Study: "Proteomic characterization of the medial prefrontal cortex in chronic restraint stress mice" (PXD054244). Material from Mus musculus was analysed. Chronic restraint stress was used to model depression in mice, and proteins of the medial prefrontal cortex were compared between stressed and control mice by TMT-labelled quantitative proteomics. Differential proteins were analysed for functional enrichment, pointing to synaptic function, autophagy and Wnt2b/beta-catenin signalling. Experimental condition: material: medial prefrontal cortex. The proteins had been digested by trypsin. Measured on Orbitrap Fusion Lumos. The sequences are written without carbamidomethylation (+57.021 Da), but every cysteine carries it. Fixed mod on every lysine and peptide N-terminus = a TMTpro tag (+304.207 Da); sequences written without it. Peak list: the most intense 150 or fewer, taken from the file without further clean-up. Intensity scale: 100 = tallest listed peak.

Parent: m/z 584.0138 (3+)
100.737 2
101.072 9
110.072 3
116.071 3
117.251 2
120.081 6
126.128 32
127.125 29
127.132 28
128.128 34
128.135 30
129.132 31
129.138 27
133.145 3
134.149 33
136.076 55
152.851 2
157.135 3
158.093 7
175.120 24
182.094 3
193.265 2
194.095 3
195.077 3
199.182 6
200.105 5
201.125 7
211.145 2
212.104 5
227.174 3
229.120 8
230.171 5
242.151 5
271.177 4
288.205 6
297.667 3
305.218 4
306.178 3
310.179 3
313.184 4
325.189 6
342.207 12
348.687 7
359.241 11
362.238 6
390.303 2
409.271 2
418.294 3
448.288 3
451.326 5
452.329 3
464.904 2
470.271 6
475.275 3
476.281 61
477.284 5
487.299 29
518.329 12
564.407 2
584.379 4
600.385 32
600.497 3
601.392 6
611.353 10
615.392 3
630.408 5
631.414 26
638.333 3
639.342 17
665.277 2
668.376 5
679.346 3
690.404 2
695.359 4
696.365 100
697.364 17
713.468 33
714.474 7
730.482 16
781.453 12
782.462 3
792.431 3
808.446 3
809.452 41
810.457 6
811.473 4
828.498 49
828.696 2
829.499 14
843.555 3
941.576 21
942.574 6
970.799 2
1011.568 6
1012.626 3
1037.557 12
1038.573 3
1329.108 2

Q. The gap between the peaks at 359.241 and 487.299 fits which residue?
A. The gap is 128.058, which matches glutamine (Q), residue mass 128.059.

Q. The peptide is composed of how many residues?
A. The peptide has 13 residues.

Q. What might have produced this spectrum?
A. GNYGLLDLIQALR
Confidence: 0.99

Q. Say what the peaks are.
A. 101.072 [Imm-Q] | 126.128 [reporter ion] | 127.125 [reporter ion] | 127.132 [reporter ion] | 128.128 [reporter ion] | 128.135 [reporter ion] | 129.132 [reporter ion] | 129.138 [reporter ion] | 133.145 [reporter ion] | 134.149 [reporter ion] | 136.076 [Imm-Y] | 158.093 [y1-NH3] | 175.120 [y1] | 199.182 [int LL-CO] | 200.105 [int QA] | 201.125 [int LD-CO] | 227.174 [int LL] | 229.120 [int LD] | 242.151 [int IQ] | 271.177 [y2-NH3] | 288.205 [y2] | 305.218 [whole tag] | 359.241 [y3] | 362.238 [b1] | 448.288 [a2] | 470.271 [y4-NH3] | 476.281 [b2] | 477.284 [b2 iso1] | 487.299 [y4] | 600.385 [y5] | 601.392 [y5 iso1] | 611.353 [a3] | 639.342 [b3] | 679.346 [b4-NH3] | 696.365 [b4] | 697.364 [b4 iso1] | 713.468 [y6] | 714.474 [y6 iso1] | 781.453 [a5] | 782.462 [a5 iso1] | 792.431 [b5-NH3] | 809.452 [b5] | 810.457 [b5 iso1] | 811.473 [y7-NH3] | 828.498 [y7] | 829.499 [y7 iso1] | 941.576 [y8] | 942.574 [y8 iso1] | 1037.557 [b7]

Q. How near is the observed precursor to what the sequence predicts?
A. We calculate m/z 584.0109, so the error is +4.9 ppm.